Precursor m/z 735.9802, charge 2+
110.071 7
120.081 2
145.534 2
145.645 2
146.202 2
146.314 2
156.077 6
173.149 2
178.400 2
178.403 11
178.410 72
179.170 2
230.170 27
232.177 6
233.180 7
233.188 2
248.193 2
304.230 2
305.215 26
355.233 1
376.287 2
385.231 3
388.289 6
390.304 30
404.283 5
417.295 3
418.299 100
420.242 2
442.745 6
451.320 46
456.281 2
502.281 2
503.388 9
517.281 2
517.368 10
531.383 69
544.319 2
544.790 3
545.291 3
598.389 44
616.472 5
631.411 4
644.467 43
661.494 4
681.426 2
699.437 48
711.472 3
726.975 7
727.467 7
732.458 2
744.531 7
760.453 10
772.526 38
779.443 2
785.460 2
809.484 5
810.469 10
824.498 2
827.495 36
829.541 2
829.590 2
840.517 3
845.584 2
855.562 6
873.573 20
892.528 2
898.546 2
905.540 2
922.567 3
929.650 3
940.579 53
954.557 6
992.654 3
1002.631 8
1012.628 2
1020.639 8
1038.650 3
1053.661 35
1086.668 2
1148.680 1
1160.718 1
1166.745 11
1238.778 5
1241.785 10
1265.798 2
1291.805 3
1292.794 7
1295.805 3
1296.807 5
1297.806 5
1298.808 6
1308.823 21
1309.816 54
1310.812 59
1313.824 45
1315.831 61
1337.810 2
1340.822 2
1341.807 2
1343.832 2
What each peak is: 451.320 = y1, 598.389 = y2, 699.437 = y3, 827.495 = y4, 940.579 = y5, 1053.661 = y6, 418.299 = b1, 531.383 = b2, 644.467 = b3, 772.526 = b4, 873.573 = b5, 1020.639 = b6, 681.426 = y3-H2O, 809.484 = y4-H2O, 810.469 = y4-NH3, 922.567 = y5-H2O, 855.562 = b5-H2O, 1002.631 = b6-H2O, 390.304 = a1, 503.388 = a2, 616.472 = a3, 744.531 = a4, 845.584 = a5, 992.654 = a6, 726.975 = precursor-H2O²⁺, 727.467 = precursor-NH3²⁺, 355.233 = int(ILQ), 456.281 = int(ILQT), 120.081 = Imm-F, 305.215 = intact tag
Assignment: (tmtpro)-LILQTFK(tmtpro), probability 99%
Modified residues: a TMTpro tag on the N-terminus and a TMTpro tag on K7
Chemical formula: C58[13C]14H121N11[15N]4O16
Cleavages seen: 6 of 6
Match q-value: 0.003
From protein: Programmed cell death protein 10 (PDCD10, Q9BUL8)
Measured neutral mass: 1469.946 Da
Specificity: one end was not made by the enzyme
Residues whose order the peaks leave open: none

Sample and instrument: Species sampled: Homo sapiens. Experimental condition: strain: HCT116; material: cell lysate; extract: soluble fraction after 48-58 °C heat gradient; multiplexed treatments: water control, O-acetyl-ADP-ribose, ADP-ribose, nicotinamide, NAD, AMP (1 mM each). Enzymatic digestion was performed using trypsin. For these measurements the instrument was Orbitrap Fusion Lumos and fragmentation was done by HCD.